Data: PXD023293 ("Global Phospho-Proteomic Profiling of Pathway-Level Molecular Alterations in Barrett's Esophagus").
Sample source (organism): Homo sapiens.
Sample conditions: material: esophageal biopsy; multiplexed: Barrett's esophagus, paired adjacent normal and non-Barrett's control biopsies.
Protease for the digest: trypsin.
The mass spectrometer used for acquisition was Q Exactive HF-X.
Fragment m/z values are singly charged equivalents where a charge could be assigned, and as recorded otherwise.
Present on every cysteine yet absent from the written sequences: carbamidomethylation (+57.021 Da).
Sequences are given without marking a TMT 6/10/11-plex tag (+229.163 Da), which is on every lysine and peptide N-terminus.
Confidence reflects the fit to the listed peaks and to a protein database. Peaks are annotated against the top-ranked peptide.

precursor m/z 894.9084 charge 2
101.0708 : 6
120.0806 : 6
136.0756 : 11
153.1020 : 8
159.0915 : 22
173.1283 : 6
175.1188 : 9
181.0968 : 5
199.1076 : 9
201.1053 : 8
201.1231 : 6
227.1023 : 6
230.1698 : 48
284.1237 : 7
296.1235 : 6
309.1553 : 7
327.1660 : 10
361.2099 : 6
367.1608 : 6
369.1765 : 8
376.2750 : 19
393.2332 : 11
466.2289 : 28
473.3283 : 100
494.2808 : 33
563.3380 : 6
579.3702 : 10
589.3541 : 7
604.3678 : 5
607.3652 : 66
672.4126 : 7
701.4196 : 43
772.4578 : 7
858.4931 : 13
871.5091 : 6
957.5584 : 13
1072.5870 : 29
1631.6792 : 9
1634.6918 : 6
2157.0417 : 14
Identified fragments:
mz,ion
159.0915,imm. W
175.1188,y1
230.1698,cleaved tag
361.2099,b1
Putative IDs:
1) MMSAISCWMESAR - 0.60